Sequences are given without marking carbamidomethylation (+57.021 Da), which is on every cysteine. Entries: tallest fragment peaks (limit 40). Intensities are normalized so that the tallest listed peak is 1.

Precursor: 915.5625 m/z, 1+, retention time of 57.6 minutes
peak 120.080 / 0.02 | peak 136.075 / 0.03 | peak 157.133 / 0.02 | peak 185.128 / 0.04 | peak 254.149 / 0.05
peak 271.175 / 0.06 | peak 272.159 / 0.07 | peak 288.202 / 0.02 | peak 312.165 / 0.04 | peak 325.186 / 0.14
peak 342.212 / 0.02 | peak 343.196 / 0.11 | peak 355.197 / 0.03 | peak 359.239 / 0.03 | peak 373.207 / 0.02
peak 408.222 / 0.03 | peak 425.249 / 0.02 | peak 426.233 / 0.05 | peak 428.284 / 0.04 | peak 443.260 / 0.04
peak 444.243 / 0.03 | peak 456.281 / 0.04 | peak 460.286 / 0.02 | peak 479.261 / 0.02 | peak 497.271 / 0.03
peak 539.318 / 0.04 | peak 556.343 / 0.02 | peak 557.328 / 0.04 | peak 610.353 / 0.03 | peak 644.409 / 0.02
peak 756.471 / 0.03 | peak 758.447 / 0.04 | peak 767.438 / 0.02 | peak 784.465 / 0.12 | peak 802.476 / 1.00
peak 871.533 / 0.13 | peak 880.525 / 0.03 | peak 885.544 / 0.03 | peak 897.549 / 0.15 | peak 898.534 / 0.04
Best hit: ALSALTARL
Chance of being right: 98%
Not ruled out: none
PTMs: none | Molecular formula: C40H74N12O12 | Backbone bonds with an ion: 7 of 8 | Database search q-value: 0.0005 | Order not fixed by the main ion series: A1-L2
Explained peaks:
  157.133 a2
  185.128 b2
  272.159 b3
  288.202 y2
  325.186 b4-H2O
  343.196 b4
  359.239 y3
  373.207 int(SALT)
  428.284 a5
  443.260 y4-NH3
  456.281 b5
  460.286 y4
  539.318 b6-H2O
  556.343 y5-NH3
  557.328 b6
  610.353 b7-H2O
  644.409 y6
  756.471 a8
  767.438 b8-NH3
  784.465 b8
  897.549 precursor-H2O
  898.534 precursor-NH3

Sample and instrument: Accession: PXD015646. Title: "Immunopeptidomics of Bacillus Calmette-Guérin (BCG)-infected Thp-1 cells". Sample conditions: organism: Homo sapiens infected with Mycobacterium bovis BCG; strain: THP-1; material: macrophage-like cells (PMA-differentiated); treatment: infection with BCG-GFP; extract: HLA class I-bound peptides (W6/32 immunoprecipitation); fraction: pooled even HPLC fractions. Keep in mind that nobody digested this sample with a protease before measuring it. Data were collected on Orbitrap Fusion Lumos.